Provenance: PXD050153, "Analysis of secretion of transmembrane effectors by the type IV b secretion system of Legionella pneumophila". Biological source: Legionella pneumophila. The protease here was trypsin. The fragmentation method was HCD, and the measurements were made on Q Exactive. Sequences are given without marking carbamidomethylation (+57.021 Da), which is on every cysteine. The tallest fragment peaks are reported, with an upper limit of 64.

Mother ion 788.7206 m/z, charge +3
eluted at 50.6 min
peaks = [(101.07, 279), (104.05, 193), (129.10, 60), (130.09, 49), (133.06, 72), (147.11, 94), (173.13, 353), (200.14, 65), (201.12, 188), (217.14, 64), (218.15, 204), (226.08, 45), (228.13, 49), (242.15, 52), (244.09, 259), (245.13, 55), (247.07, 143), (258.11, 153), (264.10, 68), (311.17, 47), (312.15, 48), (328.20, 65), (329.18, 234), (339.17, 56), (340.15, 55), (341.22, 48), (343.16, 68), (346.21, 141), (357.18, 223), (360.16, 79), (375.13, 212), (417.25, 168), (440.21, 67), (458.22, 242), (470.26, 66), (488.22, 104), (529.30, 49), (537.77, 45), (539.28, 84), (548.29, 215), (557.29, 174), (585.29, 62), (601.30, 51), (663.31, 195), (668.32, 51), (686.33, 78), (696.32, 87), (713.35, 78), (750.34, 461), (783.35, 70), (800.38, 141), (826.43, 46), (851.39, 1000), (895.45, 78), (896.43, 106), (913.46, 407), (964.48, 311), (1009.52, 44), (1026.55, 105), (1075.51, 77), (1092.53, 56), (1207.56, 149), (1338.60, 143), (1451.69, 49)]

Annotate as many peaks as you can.
147.11 (y1); 218.15 (y2); 346.21 (y3); 417.25 (y4); 548.29 (y5); 663.31 (y6); 750.34 (y7); 851.39 (y8); 964.48 (y9); 1092.53 (y10); 1207.56 (y11); 1338.60 (y12); 1451.69 (y13); 201.12 (b2); 329.18 (b3); 458.22 (b4); 557.29 (b5); 686.33 (b6); 800.38 (b7); 913.46 (b8); 1026.55 (b9); 129.10 (y1-H2O); 130.09 (y1-NH3); 200.14 (y2-H2O); 328.20 (y3-H2O); 1075.51 (y10-NH3); 537.77 (y10-H2O++); 311.17 (b3-H2O); 312.15 (b3-NH3); 440.21 (b4-H2O); 539.28 (b5-H2O); 668.32 (b6-H2O); 783.35 (b7-NH3); 895.45 (b8-H2O); 896.43 (b8-NH3); 1009.52 (b9-NH3); 173.13 (a2); 529.30 (a5); 217.14 (int(IM-CO)); 226.08 (int(EN-H2O)); 228.13 (int(NI)); 242.15 (int(LQ)); 244.09 (int(EN)); 245.13 (int(IM)); 247.07 (int(MD)); 258.11 (int(QE)); 339.17 (int(QEV-H2O)); 341.22 (int(NII)); 343.16 (int(VEN)); 357.18 (int(QEV)); 360.16 (int(IMD)); 375.13 (int(MDQ)); 470.26 (int(LQEV)); 488.22 (int(IMDQ)); 101.07 (immonium Q); 104.05 (immonium M)

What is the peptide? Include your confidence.
SLQEVENIIMDQLTSDMAQAK 99%

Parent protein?
Periplasmic chaperone PpiD (JBJ86_07665, A0AAN5PJ34), residues 371 to 391.

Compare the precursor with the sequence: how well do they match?
The calculated m/z equals 788.7189; accordingly, the error equals +2.2 ppm.

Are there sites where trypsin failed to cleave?
None.

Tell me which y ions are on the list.
y1, y2, y3, y4, y5, y6, y7, y8, y9, y10, y11, y12 and y13.